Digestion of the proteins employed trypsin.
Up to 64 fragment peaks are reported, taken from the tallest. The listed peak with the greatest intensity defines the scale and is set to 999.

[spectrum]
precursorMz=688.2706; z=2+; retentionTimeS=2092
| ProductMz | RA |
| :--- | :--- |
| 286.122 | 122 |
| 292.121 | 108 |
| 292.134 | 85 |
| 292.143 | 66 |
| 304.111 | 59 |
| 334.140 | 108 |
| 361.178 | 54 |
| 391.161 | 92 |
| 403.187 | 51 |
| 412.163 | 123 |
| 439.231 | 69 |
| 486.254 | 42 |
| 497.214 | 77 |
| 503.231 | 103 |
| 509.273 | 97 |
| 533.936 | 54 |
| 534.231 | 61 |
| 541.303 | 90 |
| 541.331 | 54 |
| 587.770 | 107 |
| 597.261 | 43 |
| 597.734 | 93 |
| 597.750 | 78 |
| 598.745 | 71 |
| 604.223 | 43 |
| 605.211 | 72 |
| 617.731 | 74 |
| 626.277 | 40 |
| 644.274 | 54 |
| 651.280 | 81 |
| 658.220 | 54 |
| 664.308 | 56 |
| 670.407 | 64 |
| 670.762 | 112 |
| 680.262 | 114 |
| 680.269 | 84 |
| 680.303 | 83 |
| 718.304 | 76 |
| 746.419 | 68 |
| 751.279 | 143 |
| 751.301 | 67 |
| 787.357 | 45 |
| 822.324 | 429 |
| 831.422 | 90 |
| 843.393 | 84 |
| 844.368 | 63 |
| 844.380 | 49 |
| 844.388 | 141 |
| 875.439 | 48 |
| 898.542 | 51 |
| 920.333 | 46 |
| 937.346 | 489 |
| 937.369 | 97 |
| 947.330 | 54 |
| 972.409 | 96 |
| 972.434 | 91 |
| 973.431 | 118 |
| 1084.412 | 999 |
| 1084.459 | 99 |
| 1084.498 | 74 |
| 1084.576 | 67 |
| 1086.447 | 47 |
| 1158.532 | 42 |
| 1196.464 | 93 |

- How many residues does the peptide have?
  Its length is 10 residues.

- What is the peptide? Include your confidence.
  YQFDAFY[Phospho]GER [near certain, 99%]

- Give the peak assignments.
  1084.412 -> y8 | 937.346 -> y7 | 822.324 -> y6 | 751.279 -> y5 | 334.140 -> int FDA | 597.734 -> y9-H2O++ | 391.161 -> int QFD | 292.134 -> b2 | 361.178 -> y3 | 920.333 -> y7-NH3 | 604.223 -> y4

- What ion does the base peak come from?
  The peak at m/z 1084.412 comes from y8, that is, the last 8 residues (FDAFYGER), charge 1+.

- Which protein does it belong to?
  Kinesin-like protein KIF22 (KIF22, Q14807), residues 88 to 97.

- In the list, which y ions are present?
  y3, y4, y5, y6, y7 and y8.